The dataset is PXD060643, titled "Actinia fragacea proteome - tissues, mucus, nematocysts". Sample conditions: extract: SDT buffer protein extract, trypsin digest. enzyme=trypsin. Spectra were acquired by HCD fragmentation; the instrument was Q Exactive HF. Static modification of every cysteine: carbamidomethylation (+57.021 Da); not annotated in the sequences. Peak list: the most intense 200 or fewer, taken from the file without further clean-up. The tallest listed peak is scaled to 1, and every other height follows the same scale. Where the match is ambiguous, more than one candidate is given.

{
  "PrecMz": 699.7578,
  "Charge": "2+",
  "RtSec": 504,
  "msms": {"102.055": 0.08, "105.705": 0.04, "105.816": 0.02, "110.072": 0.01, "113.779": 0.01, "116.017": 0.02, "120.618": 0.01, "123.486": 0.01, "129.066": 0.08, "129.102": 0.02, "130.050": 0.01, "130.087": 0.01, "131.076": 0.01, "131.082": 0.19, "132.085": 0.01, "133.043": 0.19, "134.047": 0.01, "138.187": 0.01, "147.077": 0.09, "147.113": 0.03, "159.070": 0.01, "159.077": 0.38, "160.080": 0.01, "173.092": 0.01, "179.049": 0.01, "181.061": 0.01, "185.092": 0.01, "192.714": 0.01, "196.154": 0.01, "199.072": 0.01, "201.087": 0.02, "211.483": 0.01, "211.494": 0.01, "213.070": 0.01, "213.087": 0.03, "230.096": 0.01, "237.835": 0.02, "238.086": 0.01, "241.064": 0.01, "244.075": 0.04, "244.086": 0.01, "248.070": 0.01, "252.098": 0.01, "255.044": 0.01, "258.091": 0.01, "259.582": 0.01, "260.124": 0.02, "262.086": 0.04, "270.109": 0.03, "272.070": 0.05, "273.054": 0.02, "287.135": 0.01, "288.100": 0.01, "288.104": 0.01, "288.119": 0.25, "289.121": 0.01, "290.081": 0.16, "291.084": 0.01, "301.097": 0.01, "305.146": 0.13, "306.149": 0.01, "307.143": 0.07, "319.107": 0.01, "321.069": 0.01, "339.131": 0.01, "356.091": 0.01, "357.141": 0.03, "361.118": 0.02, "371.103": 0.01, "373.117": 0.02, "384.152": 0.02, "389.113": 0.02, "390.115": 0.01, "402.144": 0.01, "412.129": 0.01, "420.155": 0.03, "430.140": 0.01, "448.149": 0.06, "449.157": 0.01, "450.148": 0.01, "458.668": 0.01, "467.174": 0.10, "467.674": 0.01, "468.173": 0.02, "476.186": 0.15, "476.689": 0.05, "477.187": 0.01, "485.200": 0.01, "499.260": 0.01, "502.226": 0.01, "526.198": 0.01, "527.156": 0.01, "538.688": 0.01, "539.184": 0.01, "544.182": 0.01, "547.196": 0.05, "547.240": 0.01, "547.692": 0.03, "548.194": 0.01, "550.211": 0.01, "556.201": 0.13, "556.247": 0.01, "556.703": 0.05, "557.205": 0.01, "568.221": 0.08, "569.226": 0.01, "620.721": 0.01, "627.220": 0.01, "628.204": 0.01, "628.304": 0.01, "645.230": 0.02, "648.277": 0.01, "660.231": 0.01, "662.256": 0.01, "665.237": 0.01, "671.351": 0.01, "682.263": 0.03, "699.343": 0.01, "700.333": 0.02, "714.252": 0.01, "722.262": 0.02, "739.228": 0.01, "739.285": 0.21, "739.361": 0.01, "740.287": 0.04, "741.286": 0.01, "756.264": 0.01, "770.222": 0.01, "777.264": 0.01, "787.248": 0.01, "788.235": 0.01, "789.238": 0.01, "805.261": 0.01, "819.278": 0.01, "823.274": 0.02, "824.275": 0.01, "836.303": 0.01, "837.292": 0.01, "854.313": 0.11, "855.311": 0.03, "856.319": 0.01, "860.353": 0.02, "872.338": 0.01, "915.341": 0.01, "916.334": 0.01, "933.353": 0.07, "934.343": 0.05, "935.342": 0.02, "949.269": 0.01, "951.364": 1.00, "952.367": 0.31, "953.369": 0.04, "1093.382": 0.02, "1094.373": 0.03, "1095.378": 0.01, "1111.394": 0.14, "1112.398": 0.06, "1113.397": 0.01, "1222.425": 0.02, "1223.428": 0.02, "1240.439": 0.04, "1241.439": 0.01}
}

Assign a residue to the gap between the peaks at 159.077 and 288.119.
Gap: 129.042 | Match: glutamate (E) | Residue mass: 129.043

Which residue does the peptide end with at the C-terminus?
Lysine, written K.

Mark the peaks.
147.113 y1 +K, 307.143 y2 +C, 467.174 y3 +C, 568.221 y4 +T, 682.263 y5 +N, 739.285 y6 +G, 854.313 y7 +D, 951.364 y8 +P, 476.186 y8++, 1111.394 y9 +C, 556.201 y9++, 1240.439 y10 +E, 620.721 y10++, 159.077 b2 +SA, 288.119 b3 +E, 448.149 b4 +C, 660.231 b6 +PD, 129.102 y1-H2O, 130.087 y1-NH3, 450.148 y3-NH3, 550.211 y4-H2O, 665.237 y5-NH3, 722.262 y6-NH3, 836.303 y7-H2O, 837.292 y7-NH3, 933.353 y8-H2O, 934.343 y8-NH3, 1093.382 y9-H2O, 1094.373 y9-NH3, 547.196 y9-H2O++, 1222.425 y10-H2O, 270.109 b3-H2O, 430.140 b4-H2O, 131.082 a2, 260.124 a3, 420.155 a4, 173.092 int(AE-CO), 185.092 int(PD-CO), 201.087 int(AE), 213.087 int(PD), 230.096 int(CP-CO), 244.075 int(TC-H2O), 258.091 int(CP), 262.086 int(TC), 272.070 int(EC-H2O), 290.081 int(EC), 321.069 int(CC), 361.118 int(AEC), 373.117 int(CPD), 384.152 int(PDGN), 485.200 int(PDGNT), 645.230 int(PDGNTC), 102.055 immonium E, 133.043 immonium C(cam), 132.085 a2 isotope, 134.047 immonium C(cam) isotope, 160.080 b2 isotope, 289.121 b3 isotope, 291.084 int(EC) isotope, 449.157 b4 isotope, 468.173 y3 isotope, 476.689 y8++ isotope, 477.187 y8++ 2nd isotope, 556.703 y9++ isotope, 557.205 y9++ 2nd isotope, 569.226 y4 isotope, 740.287 y6 isotope, 741.286 y6 2nd isotope, 855.311 y7 isotope, 856.319 y7 2nd isotope, 935.342 y8-NH3 isotope, 952.367 y8 isotope, 953.369 y8 2nd isotope, 1095.378 y9-NH3 isotope, 1112.398 y9 isotope, 1113.397 y9 2nd isotope, 1223.428 y10-H2O isotope, 1241.439 y10 isotope

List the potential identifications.
SAECPDGNTCCK
How sure: 99%
Not ruled out: none

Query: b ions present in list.
b2, b3, b4 and b6.

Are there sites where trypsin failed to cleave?
None.

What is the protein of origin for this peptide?
Progranulin-like (LOC116298313, A0A6P8IC93, Actinia tenebrosa), residues 129 to 140.

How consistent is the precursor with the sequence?
Theoretical m/z 699.7578; mass error 0.0 ppm.